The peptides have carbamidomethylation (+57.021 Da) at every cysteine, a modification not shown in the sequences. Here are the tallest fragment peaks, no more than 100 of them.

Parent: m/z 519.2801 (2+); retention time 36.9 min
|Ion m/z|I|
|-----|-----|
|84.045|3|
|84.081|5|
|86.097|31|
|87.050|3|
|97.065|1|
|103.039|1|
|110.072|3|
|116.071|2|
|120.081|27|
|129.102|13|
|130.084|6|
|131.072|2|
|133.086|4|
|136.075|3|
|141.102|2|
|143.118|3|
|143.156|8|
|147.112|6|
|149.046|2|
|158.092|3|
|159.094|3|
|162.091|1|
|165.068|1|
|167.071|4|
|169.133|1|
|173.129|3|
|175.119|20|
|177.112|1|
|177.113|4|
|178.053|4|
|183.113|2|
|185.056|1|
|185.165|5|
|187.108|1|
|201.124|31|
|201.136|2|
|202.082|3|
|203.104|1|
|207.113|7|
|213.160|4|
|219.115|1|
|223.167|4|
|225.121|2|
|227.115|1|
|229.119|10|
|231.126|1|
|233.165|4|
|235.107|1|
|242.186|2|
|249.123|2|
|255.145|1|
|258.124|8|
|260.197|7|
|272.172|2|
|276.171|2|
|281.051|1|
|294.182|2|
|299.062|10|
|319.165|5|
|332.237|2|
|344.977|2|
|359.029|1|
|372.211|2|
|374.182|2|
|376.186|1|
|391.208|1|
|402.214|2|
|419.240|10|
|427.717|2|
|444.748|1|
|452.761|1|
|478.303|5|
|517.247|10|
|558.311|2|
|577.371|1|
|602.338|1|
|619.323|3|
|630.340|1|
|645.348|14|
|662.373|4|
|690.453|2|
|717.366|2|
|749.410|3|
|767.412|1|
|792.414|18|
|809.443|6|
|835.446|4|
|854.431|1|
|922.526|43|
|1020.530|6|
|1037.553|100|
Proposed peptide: DLFSRPFR - confident, 98%
Mods: none
Chemical formula: C48H72N14O12
Calculated mass: 1036.5454 Da
Precursor error: +0.2 ppm
Bonds covered: 5 of 7
Observed mass: 1036.546 Da
Order not fixed by the main ion series: S4-R5, P6-F7
Interpreted peaks:
175.119: y1
419.240: y3
662.373: y5
809.443: y6
922.526: y7
229.119: b2
376.186: b3
619.323: b5
158.092: y1-NH3
402.214: y3-NH3
558.311: y4-NH3
645.348: y5-NH3
792.414: y6-NH3
452.761: y7-H2O++
201.124: a2
1037.553: precursor
207.113: internal FS-CO
235.107: internal FS
391.208: internal FSR
86.097: immonium L/I
120.081: immonium F

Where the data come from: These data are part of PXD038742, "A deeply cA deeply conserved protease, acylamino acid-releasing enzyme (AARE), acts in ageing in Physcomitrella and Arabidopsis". Protonema extracts; anti-GFP (GFP-Trap) immunoprecipitation of Citrine-tagged AARE; SDS-PAGE band excision or on-bead trypsin digestion, C18 StageTips; nanoLC-MS/MS on Orbitrap Q Exactive Plus; Mascot and MaxQuant label-free quantification. Digestion of the proteins employed trypsin.